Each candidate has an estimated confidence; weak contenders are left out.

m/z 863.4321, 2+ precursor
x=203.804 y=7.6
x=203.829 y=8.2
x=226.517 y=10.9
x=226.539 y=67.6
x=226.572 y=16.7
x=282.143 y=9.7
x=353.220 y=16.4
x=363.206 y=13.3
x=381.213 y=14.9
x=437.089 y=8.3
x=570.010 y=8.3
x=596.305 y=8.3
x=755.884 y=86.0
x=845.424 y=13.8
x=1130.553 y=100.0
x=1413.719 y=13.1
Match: NTPPSVPTSPYPANGAR (strong)
Elemental formula: C75H116N22O25
Calculated mass: 1724.8482 Da
Intensity explained: 61%
Cleavages seen: 4 of 16
Measured neutral mass: 1724.850 Da
Labelled peaks:
* 282.143 = PPS internal
* 381.213 = PPSV internal
* 596.305 = b6
* 755.884 = y15²⁺
* 845.424 = y8
* 1130.553 = y11
* 1413.719 = y14

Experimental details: Species of origin: Fervidobacterium changbaicum. The sample: strain: CBS-1; genome: CP026721. The enzyme used for digestion was trypsin. Source instrument: Orbitrap Exploris 480.